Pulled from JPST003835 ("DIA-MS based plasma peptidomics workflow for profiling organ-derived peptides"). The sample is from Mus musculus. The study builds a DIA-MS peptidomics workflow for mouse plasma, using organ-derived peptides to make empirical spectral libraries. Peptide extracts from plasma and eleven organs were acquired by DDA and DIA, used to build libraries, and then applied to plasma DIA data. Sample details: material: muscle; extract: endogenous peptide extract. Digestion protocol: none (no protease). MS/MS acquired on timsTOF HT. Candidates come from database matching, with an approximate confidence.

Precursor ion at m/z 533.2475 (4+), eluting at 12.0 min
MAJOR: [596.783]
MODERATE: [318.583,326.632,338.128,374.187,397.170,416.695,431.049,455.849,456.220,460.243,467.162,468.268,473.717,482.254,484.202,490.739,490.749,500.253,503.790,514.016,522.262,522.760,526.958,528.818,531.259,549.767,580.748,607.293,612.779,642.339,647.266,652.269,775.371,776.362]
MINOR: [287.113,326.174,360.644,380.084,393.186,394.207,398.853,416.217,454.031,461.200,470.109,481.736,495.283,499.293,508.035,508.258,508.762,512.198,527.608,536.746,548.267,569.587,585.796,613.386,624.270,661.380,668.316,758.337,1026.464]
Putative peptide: YKPQEEYPDLSKHNNHM
Probability: 0.90
Modified residues: none
Molecular formula: C93H136N26O30S
Calculated monoisotopic mass: 2128.9636 Da
Intensity explained: 28%
Cleavages seen: 5 of 16
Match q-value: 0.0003
Protein match: Creatine kinase M-type (Ckm, P07310)
Position in protein: 14-30
Organism: Mus musculus
Neutral mass: 2128.961 Da
Stretches of unproven order: Y1-E6, P8-D9, L10-K12, H13-N15, H16-M17
Explained peaks: y(2) 287.11, int PDL 326.17, y(5)(2+) 326.63, b(7)-NH3(2+) 461.20, y(8)-H2O(2+) 481.74, int PQEE 484.20, y(8)(2+) 490.74, b(4)-NH3 500.25, y(10)(2+) 596.78, int PQEEY 647.27, y(5) 652.27, b(6)-NH3 758.34, b(6) 775.37